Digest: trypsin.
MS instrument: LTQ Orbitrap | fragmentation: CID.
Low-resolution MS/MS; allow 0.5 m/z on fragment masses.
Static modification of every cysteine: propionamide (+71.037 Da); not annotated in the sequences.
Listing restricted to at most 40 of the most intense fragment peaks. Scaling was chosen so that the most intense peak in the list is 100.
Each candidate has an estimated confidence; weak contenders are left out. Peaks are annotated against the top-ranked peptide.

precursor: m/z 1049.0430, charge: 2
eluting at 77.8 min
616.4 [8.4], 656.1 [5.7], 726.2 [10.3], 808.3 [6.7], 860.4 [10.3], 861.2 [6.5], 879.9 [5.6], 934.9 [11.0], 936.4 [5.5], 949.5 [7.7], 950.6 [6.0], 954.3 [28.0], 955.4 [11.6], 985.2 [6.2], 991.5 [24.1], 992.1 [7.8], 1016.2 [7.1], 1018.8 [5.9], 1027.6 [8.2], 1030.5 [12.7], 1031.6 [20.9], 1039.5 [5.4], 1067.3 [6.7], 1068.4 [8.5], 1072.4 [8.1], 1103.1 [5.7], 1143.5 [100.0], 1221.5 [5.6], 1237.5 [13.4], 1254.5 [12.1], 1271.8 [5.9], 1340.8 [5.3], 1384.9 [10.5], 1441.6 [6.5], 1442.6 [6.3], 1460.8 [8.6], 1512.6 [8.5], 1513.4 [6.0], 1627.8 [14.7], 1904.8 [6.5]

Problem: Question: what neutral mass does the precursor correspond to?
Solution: It comes to 2096.071 Da, via (m/z − 1.00728) × 2.

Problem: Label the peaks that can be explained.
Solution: y11 at 1143.5; b9 at 954.3; y19^2+ at 991.5; y16 at 1627.8; b12 at 1237.5; y12-NH3 at 1254.5; b9 iso1 at 955.4; y18^2+ at 934.9; y13 at 1384.9; y8 at 860.4; y15 at 1512.6; y6 at 616.4; b8-H2O at 808.3; b19-H2O at 1904.8; y8 iso1 at 861.2; y14 at 1441.6; y14 iso1 at 1442.6; y15 iso1 at 1513.4; y12 at 1271.8; b6 at 656.1; b9-H2O at 936.4

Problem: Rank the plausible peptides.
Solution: DLKIDAGLQPADEDTVVAAR [confident, 99%]

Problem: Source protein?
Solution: Propanediol dehydratase large subunit PduC (pduC, A0A4P9C890), residues 393 to 412.

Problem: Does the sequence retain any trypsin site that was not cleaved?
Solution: Yes: after K3 (1 in all).

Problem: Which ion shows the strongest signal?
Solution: m/z 1143.5, ion y11, the last 11 residues (PADEDTVVAAR), charge 1+.